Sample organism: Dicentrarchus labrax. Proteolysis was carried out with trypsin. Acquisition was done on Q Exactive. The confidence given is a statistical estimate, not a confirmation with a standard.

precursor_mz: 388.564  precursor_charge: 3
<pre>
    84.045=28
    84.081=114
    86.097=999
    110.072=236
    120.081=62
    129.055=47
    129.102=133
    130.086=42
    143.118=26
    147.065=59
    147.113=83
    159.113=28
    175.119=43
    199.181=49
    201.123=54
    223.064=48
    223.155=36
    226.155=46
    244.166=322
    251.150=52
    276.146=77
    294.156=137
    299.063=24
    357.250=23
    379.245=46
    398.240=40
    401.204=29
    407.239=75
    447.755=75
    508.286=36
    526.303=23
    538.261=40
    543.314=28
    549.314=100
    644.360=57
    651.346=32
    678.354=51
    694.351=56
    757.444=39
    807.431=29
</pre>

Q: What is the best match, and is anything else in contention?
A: LGVHITGEIPK
Confidence: 99%

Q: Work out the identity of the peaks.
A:
m/z 84.05: imm. E-H2O
m/z 84.08: imm. K-NH3
m/z 86.10: imm. L/I
m/z 110.07: imm. H
m/z 129.10: y1-H2O
m/z 130.09: y1-NH3
m/z 143.12: a2
m/z 147.11: y1
m/z 223.16: int. HI-CO
m/z 226.16: y2-H2O
m/z 244.17: y2
m/z 251.15: int. HI
m/z 294.16: int. GVH
m/z 357.25: y3
m/z 379.25: a4
m/z 401.20: int. ITGE
m/z 407.24: b4
m/z 447.76: y8^2+
m/z 543.31: y5
m/z 644.36: y6
m/z 757.44: y7
m/z 807.43: b8